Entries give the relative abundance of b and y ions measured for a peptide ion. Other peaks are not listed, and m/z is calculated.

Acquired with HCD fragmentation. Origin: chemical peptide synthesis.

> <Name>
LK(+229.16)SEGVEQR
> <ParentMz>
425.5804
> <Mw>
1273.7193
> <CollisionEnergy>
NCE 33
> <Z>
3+
mass/charge	RelativeIntensity	Annotation
588.310	100	y5
471.349	53	b2
581.325	34	y8++
432.220	32	y3
303.178	26	y2
804.385	20	y7
558.381	14	b3
175.119	12	y1
531.289	11	y4
717.353	10	y6
279.694	4	b3++
744.445	4	b5
236.178	3	b2++
687.424	2	b4

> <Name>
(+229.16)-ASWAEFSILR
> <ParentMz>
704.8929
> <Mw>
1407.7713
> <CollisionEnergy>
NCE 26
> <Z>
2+
mass/charge	RelativeIntensity	Annotation
774.398	100	b5
175.119	87	y1
635.388	84	y5
301.207	63	b1
1108.579	63	y9
1234.667	61	b9
388.239	36	b2
1008.499	36	b7
1021.547	30	y8
835.467	29	y7
1121.583	28	b8
574.319	20	b3
921.467	17	b6
764.430	15	y6
645.356	14	b4
288.203	8	y2
401.287	6	y3

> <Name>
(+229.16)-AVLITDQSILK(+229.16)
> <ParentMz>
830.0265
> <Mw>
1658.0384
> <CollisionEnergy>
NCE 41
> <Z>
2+
mass/charge	RelativeIntensity	Annotation
400.276	100	b2
301.207	91	b1
513.360	88	b3
376.276	50	y1
489.360	35	y2
626.444	32	b4
842.518	22	b6
817.534	13	y5
689.476	12	y4
602.444	10	y3
1033.609	9	y7
727.492	8	b5
970.577	8	b7
1057.609	8	b8
932.561	5	y6
1146.693	4	y8
1259.777	3	y9
1170.693	2	b9
1358.846	1	y10

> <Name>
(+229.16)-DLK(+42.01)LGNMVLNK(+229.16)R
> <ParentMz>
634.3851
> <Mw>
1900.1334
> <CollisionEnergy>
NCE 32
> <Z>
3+
mass/charge	RelativeIntensity	Annotation
628.387	100	b3
522.292	62	b7++
778.979	43	y11++
175.119	41	y1
345.197	41	b1
864.018	30	b11++
580.842	25	y8++
722.437	25	y10++
456.771	22	b6++
637.384	20	y9++
912.535	19	b6
741.471	17	b4
759.504	16	y4
1043.576	16	b7
458.281	14	b2
314.697	13	b3++
371.239	13	b4++
798.492	12	b5
429.790	11	y5++
646.420	11	y3
495.310	8	y6++
399.750	7	b5++
858.572	7	y5
1273.761	7	y9
571.826	6	b8++

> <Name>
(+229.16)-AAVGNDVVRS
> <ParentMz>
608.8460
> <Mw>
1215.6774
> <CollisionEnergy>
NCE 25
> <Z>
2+
mass/charge	RelativeIntensity	Annotation
757.404	100	b6
460.288	96	y4
556.325	90	b9++
301.207	28	b1
471.313	26	b3
856.473	20	b7
372.244	19	b2
916.485	19	y9
746.379	16	y7
845.448	14	y8
361.219	8	y3